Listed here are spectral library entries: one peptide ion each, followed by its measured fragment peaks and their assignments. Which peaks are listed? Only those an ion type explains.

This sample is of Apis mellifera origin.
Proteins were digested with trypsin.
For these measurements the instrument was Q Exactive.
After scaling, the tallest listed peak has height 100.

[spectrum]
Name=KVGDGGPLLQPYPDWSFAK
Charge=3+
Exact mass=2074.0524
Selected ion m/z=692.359
m/z | Relative | Ion
---: | ---: | ---:
120.081 | 12 | imm F
129.102 | 23 | y1-H2O
130.086 | 6 | y1-NH3
136.076 | 53 | imm Y
147.112 | 10 | y1
159.092 | 9 | imm W
201.123 | 3 | y2-NH3
212.102 | 3 | int GGP
213.087 | 7 | int PD
233.129 | 25 | int PY-CO
242.149 | 7 | int LQ
261.123 | 10 | int PY
365.220 | 3 | y3
399.166 | 11 | int PDW
452.248 | 11 | y4
486.195 | 4 | int PDWS
497.234 | 8 | b6-NH3
514.261 | 25 | b6
611.311 | 4 | b7
638.332 | 30 | y5
704.301 | 4 | int PDWSFA
706.382 | 4 | b8-H2O
724.399 | 78 | b8
753.355 | 4 | y6
837.481 | 28 | b9
850.409 | 100 | y7
948.506 | 3 | b10-NH3
965.531 | 16 | b10
1013.461 | 7 | y8
1110.525 | 63 | y9
1221.557 | 4 | y10-NH3
Certainty: near certain

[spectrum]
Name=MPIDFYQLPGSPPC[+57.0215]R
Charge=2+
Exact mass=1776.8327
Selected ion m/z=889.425
m/z | Relative | Ion
---: | ---: | ---:
120.081 | 29 | imm F
136.076 | 7 | imm Y
175.118 | 21 | y1
211.144 | 7 | int PI
326.171 | 11 | int PID
342.185 | 9 | b3
529.255 | 11 | y4
770.358 | 100 | y7
883.448 | 14 | y8
1011.504 | 11 | y9
1174.558 | 11 | y10
Certainty: near certain

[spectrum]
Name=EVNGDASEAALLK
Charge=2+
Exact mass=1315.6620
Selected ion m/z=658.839
m/z | Relative | Ion
---: | ---: | ---:
129.102 | 60 | y1-H2O
130.086 | 44 | y1-NH3
147.113 | 69 | y1
201.123 | 100 | a2
211.108 | 22 | b2-H2O
229.118 | 20 | b2
242.187 | 7 | y2-H2O
256.165 | 8 | int AAL
260.196 | 26 | y2
287.098 | 7 | int NGD
325.149 | 17 | b3-H2O
373.281 | 17 | y3
444.316 | 15 | y4
515.353 | 20 | y5
644.394 | 18 | y6
731.428 | 45 | y7
802.471 | 37 | y8
900.473 | 11 | y9-NH3
917.488 | 24 | y9
974.503 | 26 | y10
1088.551 | 31 | y11
Certainty: near certain

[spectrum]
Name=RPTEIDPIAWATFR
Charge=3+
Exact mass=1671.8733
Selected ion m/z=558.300
m/z | Relative | Ion
---: | ---: | ---:
120.081 | 100 | imm F
158.093 | 8 | y1-NH3
175.119 | 65 | y1
484.247 | 10 | b4
494.271 | 10 | y4
680.353 | 36 | y5
694.343 | 12 | b6-H2O
695.335 | 11 | b6-NH3
701.363 | 8 | y12-H2O++
712.352 | 85 | b6
751.387 | 46 | y6
809.410 | 12 | b7
Certainty: near certain

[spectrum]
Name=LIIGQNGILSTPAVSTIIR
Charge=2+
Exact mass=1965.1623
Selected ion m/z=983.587
m/z | Relative | Ion
---: | ---: | ---:
175.119 | 8 | y1
199.180 | 17 | a2
227.175 | 23 | b2
285.156 | 6 | int NGI
299.171 | 9 | int IGQ
589.369 | 9 | y5
856.519 | 73 | y8
957.566 | 25 | y9
1044.608 | 73 | y10
1157.686 | 100 | y11
1327.788 | 54 | y13
1441.827 | 36 | y14
Certainty: near certain